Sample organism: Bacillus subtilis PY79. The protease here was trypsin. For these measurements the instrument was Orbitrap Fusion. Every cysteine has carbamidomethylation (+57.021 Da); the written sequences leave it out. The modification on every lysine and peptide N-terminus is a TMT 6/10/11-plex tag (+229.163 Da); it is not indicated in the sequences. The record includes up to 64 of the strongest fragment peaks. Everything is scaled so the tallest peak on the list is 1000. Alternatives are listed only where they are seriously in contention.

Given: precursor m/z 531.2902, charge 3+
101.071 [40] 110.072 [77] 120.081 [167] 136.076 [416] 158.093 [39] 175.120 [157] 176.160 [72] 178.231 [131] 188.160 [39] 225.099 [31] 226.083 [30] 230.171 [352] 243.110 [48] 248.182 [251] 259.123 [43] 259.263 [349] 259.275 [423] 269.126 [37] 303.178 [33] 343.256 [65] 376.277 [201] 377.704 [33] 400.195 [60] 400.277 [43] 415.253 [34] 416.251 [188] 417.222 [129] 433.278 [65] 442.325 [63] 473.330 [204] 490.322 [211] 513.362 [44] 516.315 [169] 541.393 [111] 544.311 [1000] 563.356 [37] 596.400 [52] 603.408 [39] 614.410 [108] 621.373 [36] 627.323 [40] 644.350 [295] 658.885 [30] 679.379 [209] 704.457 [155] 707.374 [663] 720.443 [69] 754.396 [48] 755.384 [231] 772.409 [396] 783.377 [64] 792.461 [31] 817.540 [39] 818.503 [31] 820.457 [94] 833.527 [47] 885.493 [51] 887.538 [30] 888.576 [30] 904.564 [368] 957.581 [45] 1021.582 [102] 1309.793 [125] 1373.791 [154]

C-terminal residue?
Arginine [R].

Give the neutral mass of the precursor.
1590.849 Da; that is (m/z − 1.00728) times 3.

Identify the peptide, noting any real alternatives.
* WQYIQNLNQR (confidence 0.99)

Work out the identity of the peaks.
y1+	175.120
y2+	303.178
y3+	417.222
y5+	644.350
y6+	772.409
y7+	885.493
b1+	416.251
b2+	544.311
b3+	707.374
b4+	820.457
y1-NH3+	158.093
y3-NH3+	400.195
y5-NH3+	627.323
y6-NH3+	755.384
a2+	516.315
a3+	679.379
a4+	792.461
int(QN)	243.110
Imm-Q	101.071
Imm-Y	136.076
whole tag	230.171
Another precursor seems to contribute: LVVYIAR [z=2] - b2+ 442.325, b3+ 541.393, y5+ 621.373, b4+ 704.457, y6+ 720.443, b5+ 817.540, b6+ 888.576